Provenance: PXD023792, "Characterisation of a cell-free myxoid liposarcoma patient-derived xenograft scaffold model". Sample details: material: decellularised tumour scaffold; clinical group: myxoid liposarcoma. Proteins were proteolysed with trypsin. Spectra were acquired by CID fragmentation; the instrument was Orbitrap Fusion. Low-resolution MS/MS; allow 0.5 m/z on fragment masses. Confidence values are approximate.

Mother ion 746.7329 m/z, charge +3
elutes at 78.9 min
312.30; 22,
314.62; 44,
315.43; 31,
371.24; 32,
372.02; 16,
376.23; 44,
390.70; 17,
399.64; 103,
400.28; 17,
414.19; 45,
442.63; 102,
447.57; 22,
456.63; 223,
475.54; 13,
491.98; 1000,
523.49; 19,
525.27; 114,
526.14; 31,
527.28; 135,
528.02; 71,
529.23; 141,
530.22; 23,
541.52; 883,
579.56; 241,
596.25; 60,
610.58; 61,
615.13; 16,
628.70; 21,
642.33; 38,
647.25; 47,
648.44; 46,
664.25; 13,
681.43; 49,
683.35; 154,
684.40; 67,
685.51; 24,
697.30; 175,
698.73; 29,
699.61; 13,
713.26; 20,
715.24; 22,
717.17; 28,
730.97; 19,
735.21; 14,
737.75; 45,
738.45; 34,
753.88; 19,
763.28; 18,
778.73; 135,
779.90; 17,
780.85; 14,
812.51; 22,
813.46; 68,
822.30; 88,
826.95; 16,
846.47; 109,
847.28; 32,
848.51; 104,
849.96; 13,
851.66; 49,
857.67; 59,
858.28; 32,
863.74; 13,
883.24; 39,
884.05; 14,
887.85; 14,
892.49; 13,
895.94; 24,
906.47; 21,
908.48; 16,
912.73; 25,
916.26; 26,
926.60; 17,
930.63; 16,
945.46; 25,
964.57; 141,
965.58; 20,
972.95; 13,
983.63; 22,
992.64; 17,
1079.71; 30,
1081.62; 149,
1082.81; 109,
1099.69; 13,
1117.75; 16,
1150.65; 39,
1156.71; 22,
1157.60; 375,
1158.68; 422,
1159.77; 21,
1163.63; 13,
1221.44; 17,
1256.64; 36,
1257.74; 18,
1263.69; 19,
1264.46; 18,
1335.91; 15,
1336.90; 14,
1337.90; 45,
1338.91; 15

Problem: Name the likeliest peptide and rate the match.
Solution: (tmt)-GFGHIGIAVPDVYSAC(mmts)K(tmt)
Assignment confidence: 99%

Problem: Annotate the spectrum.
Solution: b5^2 371.24; y1 376.23; b6^2 399.64; b7^2 456.63; b8^2 491.98; y2 525.27; y2 iso1 526.14; b9^2 541.52; y8^2 579.56; y3 596.25; y4 683.35; y4 iso1 684.40; b12^2 697.30; b13^2 778.73; b14^2 822.30; y5 846.47; y5 iso1 847.28; b15-H2O^2 848.51; b15^2 857.67; y6 945.46; b8-H2O 964.57; b8-H2O iso1 965.58; b9 1081.62; b9 iso1 1082.81; y8 1157.60; y9 1256.64; y9 iso1 1257.74

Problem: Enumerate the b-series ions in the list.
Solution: b5, b6, b7, b8, b9, b12, b13, b14 and b15.

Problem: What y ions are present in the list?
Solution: y1, y2, y3, y4, y5, y6, y8 and y9.

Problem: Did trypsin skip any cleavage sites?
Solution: None were missed.

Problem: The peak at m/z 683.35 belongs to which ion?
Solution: You are looking at y4 at m/z 683.35, which corresponds to the last 4 residues (SACK), charge 1+.